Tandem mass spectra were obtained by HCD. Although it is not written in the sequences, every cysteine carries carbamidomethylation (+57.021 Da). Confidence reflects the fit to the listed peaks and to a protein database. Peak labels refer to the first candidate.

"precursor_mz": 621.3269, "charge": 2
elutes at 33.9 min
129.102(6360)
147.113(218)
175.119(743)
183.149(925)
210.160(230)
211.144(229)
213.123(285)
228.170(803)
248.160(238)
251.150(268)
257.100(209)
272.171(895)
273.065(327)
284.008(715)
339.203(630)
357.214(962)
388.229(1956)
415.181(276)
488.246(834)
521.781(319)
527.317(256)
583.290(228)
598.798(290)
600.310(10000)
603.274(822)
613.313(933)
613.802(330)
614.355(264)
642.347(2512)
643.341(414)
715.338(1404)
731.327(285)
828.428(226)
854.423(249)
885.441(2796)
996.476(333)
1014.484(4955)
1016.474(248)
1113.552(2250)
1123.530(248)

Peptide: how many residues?
The peptide is 11 residues long.

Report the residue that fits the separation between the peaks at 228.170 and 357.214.
The observed gap, 129.044, agrees with the residue mass of glutamate (E), 129.043.

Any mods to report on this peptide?
No.

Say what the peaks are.
y(1) 175.119 | y(3) 388.229 | y(5) 600.310 | y(6) 715.338 | y(7) 828.428 | y(8) 885.441 | y(9) 1014.484 | y(10) 1113.552 | b(2) 228.170 | b(3) 357.214 | b(5) 527.317 | b(6) 642.347 | b(8) 854.423 | y(5)-NH3 583.290 | y(9)-H2O 996.476 | b(2)-H2O 210.160 | b(2)-NH3 211.144 | b(3)-H2O 339.203 | internal EGLD 415.181

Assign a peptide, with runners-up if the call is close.
KVEGLDPDNVR
Match probability: 99%

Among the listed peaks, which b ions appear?
b2, b3, b5, b6 and b8.

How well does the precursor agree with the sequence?
The calculated value is m/z 621.3279, and the resulting error is -1.5 ppm.